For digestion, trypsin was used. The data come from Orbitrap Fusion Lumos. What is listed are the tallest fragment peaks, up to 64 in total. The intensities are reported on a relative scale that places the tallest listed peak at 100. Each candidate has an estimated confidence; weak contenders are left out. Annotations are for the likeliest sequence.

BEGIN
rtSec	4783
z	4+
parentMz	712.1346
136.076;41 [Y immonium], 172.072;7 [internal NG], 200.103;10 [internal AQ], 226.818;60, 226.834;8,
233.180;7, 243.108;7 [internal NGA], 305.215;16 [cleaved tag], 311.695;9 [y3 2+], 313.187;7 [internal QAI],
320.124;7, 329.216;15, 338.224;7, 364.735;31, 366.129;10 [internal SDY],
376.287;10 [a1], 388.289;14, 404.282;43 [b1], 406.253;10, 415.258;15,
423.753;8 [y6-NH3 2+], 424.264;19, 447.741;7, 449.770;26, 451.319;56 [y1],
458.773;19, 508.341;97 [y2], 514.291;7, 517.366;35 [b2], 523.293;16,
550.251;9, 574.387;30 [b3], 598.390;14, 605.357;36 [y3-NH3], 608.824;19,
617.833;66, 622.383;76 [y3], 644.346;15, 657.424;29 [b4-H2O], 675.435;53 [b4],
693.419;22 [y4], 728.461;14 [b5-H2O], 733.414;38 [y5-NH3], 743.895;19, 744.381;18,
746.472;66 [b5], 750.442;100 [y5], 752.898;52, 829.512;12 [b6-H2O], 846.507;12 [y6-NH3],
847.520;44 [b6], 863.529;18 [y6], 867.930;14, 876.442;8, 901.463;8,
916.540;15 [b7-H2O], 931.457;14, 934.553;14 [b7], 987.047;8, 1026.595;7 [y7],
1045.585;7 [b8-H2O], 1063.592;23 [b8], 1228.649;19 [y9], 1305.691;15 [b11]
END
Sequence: [+304.2071]-VIGTATSENGAQAISDYLGANGK[+304.2071] - almost certain, 99%
Calculated mass: 2844.5114 Da | Error: -0.8 ppm | Matched intensity: 65% | Cleavages seen: 17 of 22 | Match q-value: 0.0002 | Precursor neutral mass: 2844.509 Da | Order not fixed by the main ion series: N9-A11, Q12-I14, S15-D16